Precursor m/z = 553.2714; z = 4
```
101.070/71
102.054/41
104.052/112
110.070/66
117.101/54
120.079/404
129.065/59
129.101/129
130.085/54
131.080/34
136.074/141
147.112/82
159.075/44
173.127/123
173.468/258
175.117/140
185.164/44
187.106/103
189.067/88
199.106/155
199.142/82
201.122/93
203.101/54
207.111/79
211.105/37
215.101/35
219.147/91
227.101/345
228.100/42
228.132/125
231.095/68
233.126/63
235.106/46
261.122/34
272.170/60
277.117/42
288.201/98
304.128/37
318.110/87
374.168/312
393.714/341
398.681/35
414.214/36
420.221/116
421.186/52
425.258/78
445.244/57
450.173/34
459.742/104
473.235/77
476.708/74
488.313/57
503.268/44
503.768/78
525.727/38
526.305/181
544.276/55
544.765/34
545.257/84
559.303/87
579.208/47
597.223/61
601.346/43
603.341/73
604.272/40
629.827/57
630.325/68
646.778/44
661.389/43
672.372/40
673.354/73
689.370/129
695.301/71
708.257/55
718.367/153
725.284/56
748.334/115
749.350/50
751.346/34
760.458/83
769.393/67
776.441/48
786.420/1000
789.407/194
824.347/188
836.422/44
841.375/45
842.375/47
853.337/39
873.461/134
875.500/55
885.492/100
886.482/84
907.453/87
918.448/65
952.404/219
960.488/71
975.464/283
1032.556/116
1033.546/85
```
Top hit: VQQHSDEQPEFVPYTHLR
Probability correct: 0.99
Elemental formula: C98H144N28O31
Error: +0.6 ppm
Backbone bonds with an ion: 12 of 17
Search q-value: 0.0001
Residues the ladder does not order: V1-Q2, Q3-D6, P9-E10
Fragment annotation:
Imm-Q	101.070
Imm-E	102.054
Imm-H	110.070
Imm-F	120.079
Imm-Y	136.074
y1	175.117
b2-NH3	211.105
b2	228.132
y2	288.201
int PEF	374.168
y6(2+)	393.714
y10(3+)	420.221
y3	425.258
int PEFV	473.235
b8(2+)	476.708
y4	526.305
y10(2+)	629.827
y10(2+) M+1	630.325
y5	689.370
b6	695.301
y6-NH3	769.393
y6	786.420
b7	824.347
y7	885.492
b8	952.404
y8	1032.556

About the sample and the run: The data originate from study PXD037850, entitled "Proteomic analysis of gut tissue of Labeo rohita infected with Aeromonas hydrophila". The analysed material came from Labeo rohita. Experimental condition: material: intestine tissue; treatment: vehicle (PBS injection); time: 48 hours post infection. The protease used was trypsin. Instrument = Orbitrap Fusion; fragmentation = HCD.